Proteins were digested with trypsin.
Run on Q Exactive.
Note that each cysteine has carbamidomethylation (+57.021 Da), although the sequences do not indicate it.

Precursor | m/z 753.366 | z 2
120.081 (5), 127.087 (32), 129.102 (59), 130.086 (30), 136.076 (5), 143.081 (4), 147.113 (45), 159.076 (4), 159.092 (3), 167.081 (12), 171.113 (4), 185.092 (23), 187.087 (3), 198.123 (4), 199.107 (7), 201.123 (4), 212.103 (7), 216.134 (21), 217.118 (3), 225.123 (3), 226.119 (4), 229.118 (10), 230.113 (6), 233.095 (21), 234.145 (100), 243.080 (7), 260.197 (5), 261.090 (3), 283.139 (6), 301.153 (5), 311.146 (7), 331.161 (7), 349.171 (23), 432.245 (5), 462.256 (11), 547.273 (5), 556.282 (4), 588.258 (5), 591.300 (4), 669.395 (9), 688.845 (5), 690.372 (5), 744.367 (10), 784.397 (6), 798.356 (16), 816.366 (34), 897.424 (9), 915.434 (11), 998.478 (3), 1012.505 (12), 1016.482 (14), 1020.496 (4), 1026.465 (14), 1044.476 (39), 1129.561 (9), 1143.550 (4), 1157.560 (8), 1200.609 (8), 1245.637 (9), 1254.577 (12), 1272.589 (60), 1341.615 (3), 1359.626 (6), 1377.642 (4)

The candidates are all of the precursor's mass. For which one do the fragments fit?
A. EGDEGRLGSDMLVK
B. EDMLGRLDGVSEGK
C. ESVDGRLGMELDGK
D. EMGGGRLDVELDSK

D, EMGGGRLDVELDSK.

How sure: firm
Explained peaks: {"y1-H2O": 129.102, "y1-NH3": 130.086, "y1": 147.113, "internal LD-CO": 201.123, "y2-H2O": 216.134, "y2-NH3": 217.118, "internal LD": 229.118, "a2": 233.095, "y2": 234.145, "b2-H2O": 243.080, "b2": 261.090, "y3-H2O": 331.161, "y3": 349.171, "y4": 462.256, "b6": 588.258, "y5": 591.300, "y13²⁺": 688.845, "y6": 690.372, "precursor-H2O²⁺": 744.367, "b8-H2O": 798.356, "b8": 816.366, "b9-H2O": 897.424, "b9": 915.434, "a10": 1016.482, "b10-H2O": 1026.465, "b10": 1044.476, "a11": 1129.561, "b11": 1157.560, "y12": 1245.637, "b12-H2O": 1254.577, "b12": 1272.589, "b13-H2O": 1341.615, "b13": 1359.626}